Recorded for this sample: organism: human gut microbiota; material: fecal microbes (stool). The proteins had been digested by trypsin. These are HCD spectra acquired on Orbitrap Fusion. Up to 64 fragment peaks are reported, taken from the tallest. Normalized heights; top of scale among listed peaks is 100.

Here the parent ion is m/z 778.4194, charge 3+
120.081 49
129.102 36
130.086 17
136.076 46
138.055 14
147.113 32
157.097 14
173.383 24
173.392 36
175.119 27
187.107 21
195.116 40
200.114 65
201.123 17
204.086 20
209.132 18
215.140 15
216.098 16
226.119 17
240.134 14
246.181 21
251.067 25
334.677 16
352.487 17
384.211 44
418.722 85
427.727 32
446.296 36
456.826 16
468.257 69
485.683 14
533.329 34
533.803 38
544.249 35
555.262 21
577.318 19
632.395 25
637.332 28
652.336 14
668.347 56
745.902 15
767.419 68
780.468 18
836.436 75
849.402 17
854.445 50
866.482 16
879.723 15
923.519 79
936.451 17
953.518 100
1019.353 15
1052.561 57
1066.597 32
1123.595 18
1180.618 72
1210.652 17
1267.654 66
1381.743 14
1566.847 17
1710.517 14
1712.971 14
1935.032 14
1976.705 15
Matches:
  (carb)-RPSGNLVSVLSGAEGSFVSSLVK 0.90
Formula: C101H169N29O34
Monoisotopic mass: 2332.2387 Da
Precursor error: -1.0 ppm
Neutral mass: 2332.236 Da
Order taken from the database: P2-N5, G15-F17, S20-L21
Peak identities: 147.113 [y1] | 246.181 [y2] | 446.296 [y4] | 533.329 [y5] | 632.395 [y6] | 923.519 [y9] | 1052.561 [y10] | 1123.595 [y11] | 1180.618 [y12] | 1267.654 [y13] | 1566.847 [y16] | 200.114 [b1] | 555.262 [b5] | 668.347 [b6] | 334.677 [b6++] | 767.419 [b7] | 384.211 [b7++] | 854.445 [b8] | 427.727 [b8++] | 953.518 [b9] | 1066.597 [b10] | 533.803 [b10++] | 577.318 [b11++] | 1210.652 [b12] | 129.102 [y1-H2O] | 130.086 [y1-NH3] | 215.140 [y4-NH3++] | 836.436 [b8-H2O] | 418.722 [b8-H2O++] | 468.257 [b9-H2O++] | 187.107 [int VS] | 201.123 [int LS] | 216.098 [int SGA] | 120.081 [imm. F]